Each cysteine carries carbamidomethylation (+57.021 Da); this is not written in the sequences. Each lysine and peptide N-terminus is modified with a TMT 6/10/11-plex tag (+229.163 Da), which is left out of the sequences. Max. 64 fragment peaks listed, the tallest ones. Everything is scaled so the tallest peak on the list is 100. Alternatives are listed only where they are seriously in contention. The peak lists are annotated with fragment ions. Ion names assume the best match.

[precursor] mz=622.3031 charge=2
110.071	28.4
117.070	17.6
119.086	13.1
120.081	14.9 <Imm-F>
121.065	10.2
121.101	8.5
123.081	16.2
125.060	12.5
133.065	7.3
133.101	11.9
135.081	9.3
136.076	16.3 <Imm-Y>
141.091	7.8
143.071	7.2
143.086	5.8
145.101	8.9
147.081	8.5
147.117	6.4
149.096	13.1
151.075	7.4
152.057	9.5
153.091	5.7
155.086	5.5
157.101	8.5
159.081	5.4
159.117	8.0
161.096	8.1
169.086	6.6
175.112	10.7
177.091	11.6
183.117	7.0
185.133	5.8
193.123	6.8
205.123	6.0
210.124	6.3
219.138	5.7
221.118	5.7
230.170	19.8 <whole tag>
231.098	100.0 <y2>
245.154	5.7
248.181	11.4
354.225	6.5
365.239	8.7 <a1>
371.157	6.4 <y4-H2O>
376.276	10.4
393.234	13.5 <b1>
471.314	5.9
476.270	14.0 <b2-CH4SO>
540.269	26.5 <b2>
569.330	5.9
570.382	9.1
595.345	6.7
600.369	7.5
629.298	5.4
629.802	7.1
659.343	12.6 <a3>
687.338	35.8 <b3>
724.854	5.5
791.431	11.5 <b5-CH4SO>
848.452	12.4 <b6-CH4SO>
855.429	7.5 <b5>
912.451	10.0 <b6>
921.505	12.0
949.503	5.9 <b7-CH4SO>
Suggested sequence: YM(ox)FPAGTPD
Match probability: 0.99
Not ruled out: none
Calculated mass: 1242.5794 Da; Error: +9.9 ppm; Explained intensity: 43%; Bond coverage: 6 of 8; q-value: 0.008; Measured neutral mass: 1242.592 Da

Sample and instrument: The biological source of the sample is Mus musculus. Protease for the digest: trypsin. MS instrument: Orbitrap Exploris 240 | fragmentation: HCD.